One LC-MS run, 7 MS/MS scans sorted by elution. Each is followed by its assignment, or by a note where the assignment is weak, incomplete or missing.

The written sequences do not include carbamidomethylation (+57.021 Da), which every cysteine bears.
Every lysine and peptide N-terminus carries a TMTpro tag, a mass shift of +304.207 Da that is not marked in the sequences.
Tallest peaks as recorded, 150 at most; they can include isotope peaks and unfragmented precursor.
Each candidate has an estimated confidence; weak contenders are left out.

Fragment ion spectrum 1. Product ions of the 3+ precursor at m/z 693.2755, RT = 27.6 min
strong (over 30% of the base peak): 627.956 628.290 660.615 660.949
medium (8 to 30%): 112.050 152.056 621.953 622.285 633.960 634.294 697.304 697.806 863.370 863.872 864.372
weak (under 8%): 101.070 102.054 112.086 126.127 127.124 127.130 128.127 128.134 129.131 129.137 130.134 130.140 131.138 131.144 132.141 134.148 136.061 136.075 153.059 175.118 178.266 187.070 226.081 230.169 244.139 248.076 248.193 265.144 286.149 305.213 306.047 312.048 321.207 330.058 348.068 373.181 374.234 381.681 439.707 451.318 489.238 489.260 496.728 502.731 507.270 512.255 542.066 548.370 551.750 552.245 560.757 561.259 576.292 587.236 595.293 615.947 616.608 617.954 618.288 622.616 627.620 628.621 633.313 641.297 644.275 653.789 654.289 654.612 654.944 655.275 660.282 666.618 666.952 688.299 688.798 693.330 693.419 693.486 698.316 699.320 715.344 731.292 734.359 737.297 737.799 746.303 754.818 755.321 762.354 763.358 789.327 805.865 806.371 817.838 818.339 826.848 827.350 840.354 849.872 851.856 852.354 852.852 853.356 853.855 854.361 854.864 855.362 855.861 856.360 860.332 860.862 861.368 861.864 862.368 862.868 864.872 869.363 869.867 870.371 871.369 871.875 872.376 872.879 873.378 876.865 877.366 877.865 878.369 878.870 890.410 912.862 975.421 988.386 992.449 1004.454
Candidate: S[+79.9663]DSGEQNYGERES[+79.9663]R
Certainty: 90%
Not ruled out: SDS[+79.9663]GEQNYGERES[+79.9663]R [5%]
The doubt is over which residue is modified.
Precursor mass error: -3.1 ppm
Bond coverage: 5 of 13
Ions assigned for the leading candidate:
parent-H3PO4+++ iso1 660.949
parent-H3PO4+++ 660.615
y12-H3PO4++ 697.304
y12-H3PO4++ iso1 697.806
reporter ion 127.130
reporter ion 127.124
reporter ion 132.141
y9-H3PO4++ 560.757
reporter ion 129.137
reporter ion 129.131
b2-H3PO4 489.260
reporter ion 128.127
reporter ion 134.148
b5-H3PO4 762.354
reporter ion 131.138
y4-H3PO4++ 265.144
reporter ion 130.134
reporter ion 128.134
y1 175.118
b4-H3PO4 633.313
reporter ion 126.127
reporter ion 130.140
y9-H3PO4++ iso1 561.259
b2 587.236
y11-H3PO4++ 653.789
y13-H3PO4++ 754.818
reporter ion 131.144
y2-H3PO4 244.139
imm Y 136.075
y6-H3PO4 715.344
b3-H3PO4 576.292
b5 860.332
y13-H3PO4++ iso1 755.321
y7-H3PO4++ 439.707
imm E 102.054
y3-H3PO4 373.181
y11-H3PO4++ iso1 654.289
y8-H3PO4++ 496.728
y12++ 746.303
b7-H3PO4 1004.454
y8-H3PO4 992.449
y12-H2O++ 737.297
b6-H3PO4 890.410
imm Q 101.070
imm R-NH3 112.086
b4 731.292
b5-H3PO4 iso1 763.358
y12-H2O++ iso1 737.799
cleaved tag 305.213
b6 988.386

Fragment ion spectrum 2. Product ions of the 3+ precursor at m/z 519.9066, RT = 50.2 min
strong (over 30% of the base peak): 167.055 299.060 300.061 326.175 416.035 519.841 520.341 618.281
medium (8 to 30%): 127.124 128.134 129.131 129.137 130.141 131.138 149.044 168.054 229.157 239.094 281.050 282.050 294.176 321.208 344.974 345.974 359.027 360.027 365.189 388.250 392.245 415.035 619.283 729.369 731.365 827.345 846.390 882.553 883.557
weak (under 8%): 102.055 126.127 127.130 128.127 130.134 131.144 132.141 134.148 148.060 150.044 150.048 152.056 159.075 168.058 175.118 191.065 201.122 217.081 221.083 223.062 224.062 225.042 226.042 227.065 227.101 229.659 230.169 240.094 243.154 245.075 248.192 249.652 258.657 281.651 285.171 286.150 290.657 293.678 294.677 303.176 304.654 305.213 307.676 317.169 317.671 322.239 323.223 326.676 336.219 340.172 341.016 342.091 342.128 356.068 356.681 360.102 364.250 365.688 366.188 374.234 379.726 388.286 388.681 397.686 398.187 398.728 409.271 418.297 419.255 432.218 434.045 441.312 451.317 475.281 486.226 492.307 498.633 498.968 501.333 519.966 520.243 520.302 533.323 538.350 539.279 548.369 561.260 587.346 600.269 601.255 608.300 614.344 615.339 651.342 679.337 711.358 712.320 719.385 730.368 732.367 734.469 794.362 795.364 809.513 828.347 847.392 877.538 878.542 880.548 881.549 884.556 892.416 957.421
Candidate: T[+79.9663]PEDIGEEQR
Certainty: 90%
Not ruled out: none in contention
Precursor mass error: -4.1 ppm
Bond coverage: 8 of 9
Ions assigned:
y5 618.281
reporter ion 129.131
y7 846.390
b4-H3PO4 729.369
b4 827.345
y6 731.365
reporter ion 129.137
reporter ion 130.141
reporter ion 127.124
reporter ion 131.138
y5 iso1 619.283
reporter ion 128.134
reporter ion 126.127
cleaved tag 305.213
reporter ion 127.130
reporter ion 130.134
reporter ion 134.148
y2 303.176
reporter ion 128.127
reporter ion 132.141
b4-H3PO4 iso1 730.368
imm E 102.055
y3 432.218
y1 175.118
y4 561.260
b1 486.226
y6 iso1 732.367
reporter ion 131.144
y7 iso1 847.392
b3-H3PO4 614.344
b3 712.320
y2-NH3 286.150
y8-H2O 957.421
b4 iso1 828.347
y5-NH3 601.255
y5-H2O 600.269

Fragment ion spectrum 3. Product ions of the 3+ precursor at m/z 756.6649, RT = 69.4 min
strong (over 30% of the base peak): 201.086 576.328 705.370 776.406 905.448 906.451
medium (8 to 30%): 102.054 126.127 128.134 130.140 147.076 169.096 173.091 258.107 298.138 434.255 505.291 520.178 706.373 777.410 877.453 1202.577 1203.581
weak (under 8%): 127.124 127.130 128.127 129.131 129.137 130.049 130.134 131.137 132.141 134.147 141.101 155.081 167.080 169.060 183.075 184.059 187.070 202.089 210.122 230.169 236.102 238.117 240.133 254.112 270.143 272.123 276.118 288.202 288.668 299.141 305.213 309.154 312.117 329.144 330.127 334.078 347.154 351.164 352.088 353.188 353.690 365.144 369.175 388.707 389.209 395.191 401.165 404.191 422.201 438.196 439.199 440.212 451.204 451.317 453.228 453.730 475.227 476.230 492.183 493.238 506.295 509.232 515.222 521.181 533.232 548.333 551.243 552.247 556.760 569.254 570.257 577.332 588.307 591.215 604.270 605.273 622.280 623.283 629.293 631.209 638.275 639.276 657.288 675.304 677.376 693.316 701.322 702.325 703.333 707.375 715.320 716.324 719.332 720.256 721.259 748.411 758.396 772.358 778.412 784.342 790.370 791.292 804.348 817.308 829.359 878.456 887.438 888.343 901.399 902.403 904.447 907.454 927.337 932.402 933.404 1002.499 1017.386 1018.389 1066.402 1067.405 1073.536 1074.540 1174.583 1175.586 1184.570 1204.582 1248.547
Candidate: EAAEAEPAEPSS[+79.9663]PAAEAEGA
Certainty: 80%
Not ruled out: EAAEAEPAEPS[+79.9663]SPAAEAEGA [15%]
The doubt is over which residue is modified.
Ions assigned for the leading candidate:
b6 905.448
b4 705.370
b6 iso1 906.451
b5 776.406
internal AE 201.086
b3 576.328
internal AEP 298.138
imm E 102.054
b4 iso1 706.373
b5 iso1 777.410
b2 505.291
b9 1202.577
b9 iso1 1203.581
internal PA 169.096
y2 147.076
reporter ion 128.134
y3-H2O 258.107
b1 434.255
reporter ion 126.127
reporter ion 130.140
a6 877.453
internal PSS[+79.9663]PA 520.178
internal AE-CO 173.091
internal PA-CO 141.101
b6 iso2 907.454
b3 iso1 577.332
b8 1073.536
internal AEPA 369.175
reporter ion 131.137
reporter ion 132.141
internal AE-H2O 183.075
internal AAE 272.123
reporter ion 134.147
a4 677.376
b8 iso1 1074.540
a6 iso1 878.456
reporter ion 130.134
internal PSS[+79.9663]PAA 591.215
y4 347.154
reporter ion 127.130
internal PSS[+79.9663] 352.088
y3 276.118
internal AEP iso1 299.141
reporter ion 129.137
internal EAE-H2O 312.117
reporter ion 129.131
b6-H2O 887.438
y8 715.320
y11 1066.402
y11 iso1 1067.405
internal EG-H2O 169.060
b9 iso2 1204.582
b2 iso1 506.295
reporter ion 127.124
internal EG 187.070
a5 748.411
internal EAE 330.127
reporter ion 128.127
internal PAAEA 440.212
y4-H2O 329.144
internal AE iso1 202.089
b4 iso2 707.375
internal PAA 240.133
internal PAAEAE 569.254
a9 iso1 1175.586
b5 iso2 778.412
cleaved tag 305.213
a9 1174.583
internal AAE-H2O 254.112
internal AEAE 401.165
b9-H2O 1184.570
internal PAEP 395.191
internal PSS[+79.9663]PA iso1 521.181
y8 iso1 716.324
a3 548.333
b7 1002.499
y9-H3PO4 784.342
internal PSS[+79.9663]-H2O 334.078
b5-H2O 758.396
internal PAAEAE iso1 570.257

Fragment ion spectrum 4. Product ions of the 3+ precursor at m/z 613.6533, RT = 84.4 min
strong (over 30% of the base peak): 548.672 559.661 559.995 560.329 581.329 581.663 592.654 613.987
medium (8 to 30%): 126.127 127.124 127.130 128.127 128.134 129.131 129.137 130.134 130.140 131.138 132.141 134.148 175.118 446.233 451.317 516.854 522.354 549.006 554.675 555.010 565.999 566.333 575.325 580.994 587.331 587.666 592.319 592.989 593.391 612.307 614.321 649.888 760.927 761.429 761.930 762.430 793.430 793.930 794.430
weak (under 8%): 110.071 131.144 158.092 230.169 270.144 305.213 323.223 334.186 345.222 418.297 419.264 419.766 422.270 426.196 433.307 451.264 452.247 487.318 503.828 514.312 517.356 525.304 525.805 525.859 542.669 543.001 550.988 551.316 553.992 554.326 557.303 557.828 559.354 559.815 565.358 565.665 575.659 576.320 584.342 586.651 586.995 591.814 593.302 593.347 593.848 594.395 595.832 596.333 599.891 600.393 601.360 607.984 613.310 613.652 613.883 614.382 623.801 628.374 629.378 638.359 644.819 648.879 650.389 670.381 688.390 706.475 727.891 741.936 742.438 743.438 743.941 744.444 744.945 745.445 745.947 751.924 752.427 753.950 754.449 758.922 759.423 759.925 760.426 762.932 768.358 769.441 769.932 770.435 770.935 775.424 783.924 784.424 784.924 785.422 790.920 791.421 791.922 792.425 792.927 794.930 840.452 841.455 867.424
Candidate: M[+15.9949]VPPRPDS[+79.9663]LTGLR
Certainty: 70%
Not ruled out: none in contention
Ions assigned:
parent-H3PO4+++ 580.994
reporter ion 129.131
reporter ion 127.130
parent-CH4SO+++ 592.319
reporter ion 131.138
reporter ion 127.124
reporter ion 134.148
reporter ion 130.140
reporter ion 130.134
reporter ion 128.134
reporter ion 132.141
reporter ion 129.137
reporter ion 126.127
reporter ion 128.127
y1 175.118
parent+++ 613.652
y6-H3PO4 628.374
y8-H3PO4 840.452
reporter ion 131.144
b2-CH4SO 487.318
y5 559.354
y8-H3PO4 iso1 841.455
b2 551.316
b7++ 557.303
y11-H3PO4++ iso1 596.333
b12-H3PO4++ iso2 784.924
y11-H3PO4++ 595.832
y6-H3PO4 iso1 629.378
b1 452.247
b12-H3PO4++ iso3 785.422
cleaved tag 305.213
y3 345.222
b12-H3PO4++ 783.924
b8-H3PO4++ 591.814
y11++ 644.819
b12-H3PO4++ iso1 784.424
b5++ 451.264
y1-NH3 158.092

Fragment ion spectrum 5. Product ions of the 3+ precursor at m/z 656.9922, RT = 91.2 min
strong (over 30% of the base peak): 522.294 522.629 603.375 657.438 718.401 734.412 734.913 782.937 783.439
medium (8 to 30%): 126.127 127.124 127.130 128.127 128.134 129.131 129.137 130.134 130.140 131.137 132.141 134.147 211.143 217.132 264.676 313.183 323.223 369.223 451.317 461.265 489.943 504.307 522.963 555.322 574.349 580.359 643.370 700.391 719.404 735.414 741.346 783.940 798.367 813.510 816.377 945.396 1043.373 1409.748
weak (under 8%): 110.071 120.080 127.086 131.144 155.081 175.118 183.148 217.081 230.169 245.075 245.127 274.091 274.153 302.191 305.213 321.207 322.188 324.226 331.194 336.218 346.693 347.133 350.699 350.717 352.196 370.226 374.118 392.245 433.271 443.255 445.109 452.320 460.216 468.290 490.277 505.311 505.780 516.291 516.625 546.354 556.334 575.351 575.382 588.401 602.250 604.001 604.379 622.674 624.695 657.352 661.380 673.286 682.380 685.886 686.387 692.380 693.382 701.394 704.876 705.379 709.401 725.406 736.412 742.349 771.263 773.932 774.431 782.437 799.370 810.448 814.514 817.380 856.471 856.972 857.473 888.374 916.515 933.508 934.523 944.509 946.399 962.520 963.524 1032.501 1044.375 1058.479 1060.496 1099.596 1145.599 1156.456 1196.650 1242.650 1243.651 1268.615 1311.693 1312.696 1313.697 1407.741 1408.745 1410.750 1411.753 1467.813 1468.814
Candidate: QAVPLIGSQANS[+79.9663]EDR
Certainty: 90%
Not ruled out: none in contention
Precursor mass error: -4.6 ppm
Bond coverage: 7 of 14
Ions assigned:
b3 603.375
b2 504.307
reporter ion 127.124
reporter ion 127.130
reporter ion 129.137
reporter ion 129.131
y9-H3PO4 945.396
b5 813.510
reporter ion 130.140
reporter ion 131.137
reporter ion 130.134
reporter ion 132.141
reporter ion 134.147
reporter ion 126.127
reporter ion 128.134
reporter ion 128.127
y9 1043.373
y1 175.118
y6-H3PO4 673.286
b1 433.271
cleaved tag 305.213
reporter ion 131.144
y10-H3PO4 1058.479
b3 iso1 604.379
y9-H3PO4 iso1 946.399
y12-H3PO4 1268.615
y5-H3PO4 602.250
y6 771.263
y8-H3PO4 888.374
a3 575.382
b5 iso1 814.514
y10 1156.456
y9 iso1 1044.375
b2 iso1 505.311

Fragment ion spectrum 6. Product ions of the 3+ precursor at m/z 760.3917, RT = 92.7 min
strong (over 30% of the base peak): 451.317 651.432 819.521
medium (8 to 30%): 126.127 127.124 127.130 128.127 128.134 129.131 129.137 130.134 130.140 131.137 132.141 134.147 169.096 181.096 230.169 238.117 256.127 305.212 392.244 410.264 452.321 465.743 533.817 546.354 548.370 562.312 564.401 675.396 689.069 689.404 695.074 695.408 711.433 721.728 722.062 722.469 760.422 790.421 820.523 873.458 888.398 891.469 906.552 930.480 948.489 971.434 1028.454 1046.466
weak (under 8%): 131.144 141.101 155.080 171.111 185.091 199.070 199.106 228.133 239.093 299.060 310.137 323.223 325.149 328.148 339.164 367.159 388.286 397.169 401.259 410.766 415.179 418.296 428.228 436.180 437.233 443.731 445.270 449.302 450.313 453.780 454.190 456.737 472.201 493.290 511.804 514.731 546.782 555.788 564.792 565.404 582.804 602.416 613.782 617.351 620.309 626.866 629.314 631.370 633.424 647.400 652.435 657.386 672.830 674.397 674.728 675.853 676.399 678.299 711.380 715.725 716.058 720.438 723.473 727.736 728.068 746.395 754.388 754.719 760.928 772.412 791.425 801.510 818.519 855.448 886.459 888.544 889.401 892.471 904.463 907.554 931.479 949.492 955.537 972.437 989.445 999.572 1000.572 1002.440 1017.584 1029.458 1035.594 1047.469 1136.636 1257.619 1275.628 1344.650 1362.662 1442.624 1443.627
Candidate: STS[+79.9663]IDTGPTESPASLK
Certainty: 98%
Not ruled out: none in contention
Precursor mass error: -2.5 ppm
Bond coverage: 13 of 15
Ions assigned:
y5 819.521
y1 451.317
y3 651.432
y2 564.401
y6 906.552
b4-H3PO4 675.396
y5++ 410.264
y4 722.469
reporter ion 128.134
reporter ion 130.140
b7-H3PO4 948.489
reporter ion 129.137
y5 iso1 820.523
b7-H2O 1028.454
reporter ion 131.137
b5-H3PO4 790.421
reporter ion 126.127
reporter ion 127.124
internal TGP-H2O 238.117
internal TGP 256.127
b6-H2O 971.434
reporter ion 129.131
reporter ion 127.130
reporter ion 132.141
reporter ion 134.147
reporter ion 128.127
b5 888.398
internal PT-H2O 181.096
reporter ion 130.134
b7 1046.466
b6-H3PO4 891.469
b1 392.244
internal PA 169.096
b3-H3PO4 562.312
y1 iso1 452.321
cleaved tag 305.212
y6 iso1 907.554
internal PT 199.106
internal PTES 415.179
b11-H2O 1442.624
reporter ion 131.144
y5-H2O++ 401.259
internal PTE-H2O 310.137
b6 989.445
internal PA-CO 141.101
internal SP 185.091
internal PT-CO 171.111
parent-H3PO4+++ iso1 728.068
y3 iso1 652.435
internal PTE 328.148
b5-H3PO4 iso1 791.425
b7-H3PO4 iso1 949.492
b2 493.290
y5++ iso1 410.766
y6++ 453.780
parent-H3PO4+++ 727.736
b6-H2O iso1 972.437
internal GP 155.080
y7 1035.594
y5-H2O 801.510
b11-H3PO4 1362.662
y8 1136.636
b10-H3PO4 1275.628
y4 iso1 723.473
parent-H2O+++ 754.388
y2 iso1 565.404
b11-H2O iso1 1443.627
b4-H3PO4 iso1 676.399
b7 iso1 1047.469
b5 iso1 889.401
y3-H2O 633.424
b7-H2O iso1 1029.458
parent-H2O+++ iso1 754.719
b6-H3PO4 iso1 892.471
y6-H2O 888.544
y9++ 617.351
y6-NH3++ 445.270
y7-H2O 1017.584

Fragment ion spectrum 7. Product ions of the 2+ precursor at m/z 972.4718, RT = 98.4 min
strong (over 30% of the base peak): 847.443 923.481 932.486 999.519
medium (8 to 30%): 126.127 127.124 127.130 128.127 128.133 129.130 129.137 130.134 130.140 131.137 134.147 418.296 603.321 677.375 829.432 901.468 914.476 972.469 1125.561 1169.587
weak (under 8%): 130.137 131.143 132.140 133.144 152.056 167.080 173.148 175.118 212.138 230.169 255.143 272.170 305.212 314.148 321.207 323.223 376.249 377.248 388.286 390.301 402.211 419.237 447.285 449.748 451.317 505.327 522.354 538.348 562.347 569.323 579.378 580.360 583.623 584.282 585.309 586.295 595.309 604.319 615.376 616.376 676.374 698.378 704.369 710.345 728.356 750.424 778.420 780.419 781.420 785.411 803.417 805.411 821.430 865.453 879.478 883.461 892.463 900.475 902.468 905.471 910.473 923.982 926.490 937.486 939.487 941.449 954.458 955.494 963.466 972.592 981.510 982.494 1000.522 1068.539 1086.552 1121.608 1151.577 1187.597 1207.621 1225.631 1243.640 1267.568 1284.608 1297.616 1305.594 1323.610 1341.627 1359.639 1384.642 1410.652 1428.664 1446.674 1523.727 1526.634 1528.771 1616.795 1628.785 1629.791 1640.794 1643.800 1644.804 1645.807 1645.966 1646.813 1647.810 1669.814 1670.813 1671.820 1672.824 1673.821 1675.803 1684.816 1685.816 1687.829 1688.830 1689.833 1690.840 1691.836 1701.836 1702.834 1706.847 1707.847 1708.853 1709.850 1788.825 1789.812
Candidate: LSGDTS[+79.9663]PPTTPSFPR
Certainty: 95%
Not ruled out: none in contention
Precursor mass error: -3.7 ppm
Bond coverage: 12 of 14
Ions assigned:
y9 999.519
parent-H3PO4++ 923.481
b6-H3PO4 847.443
reporter ion 127.130
reporter ion 127.124
b4 677.375
reporter ion 129.130
parent++ 972.469
reporter ion 129.137
b1 418.296
reporter ion 128.127
y5 603.321
reporter ion 134.147
reporter ion 130.140
reporter ion 131.137
reporter ion 130.134
y11-H3PO4 1169.587
reporter ion 126.127
reporter ion 128.133
reporter ion 132.140
cleaved tag 305.212
y9 iso1 1000.522
y2 272.170
a1 390.301
b2 505.327
y9-H2O 981.510
reporter ion 131.143
y11 1267.568
y6 704.369
y14-H3PO4 1428.664
y9-NH3 982.494
y2-NH3 255.143
y10-H3PO4 1068.539
b3 562.347
parent-H2O++ 963.466
y1 175.118
b5 778.420
y3 419.237
b10 1341.627
y14 1526.634
y12-H3PO4 1284.608
b10-H2O 1323.610
y5-NH3 586.295
parent-H3PO4++ iso1 923.982
y3-NH3 402.211
b10-H3PO4 1243.640
reporter ion 133.144
reporter ion 130.137
a5 750.424
y5-H2O 585.309
y7 805.411

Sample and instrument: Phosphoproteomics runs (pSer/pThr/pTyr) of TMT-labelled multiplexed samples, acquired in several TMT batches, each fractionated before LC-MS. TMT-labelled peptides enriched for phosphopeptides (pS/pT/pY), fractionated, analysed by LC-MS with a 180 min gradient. Recorded for this sample: fraction: 1. For digestion, trypsin was used. Method used for fragmentation: HCD.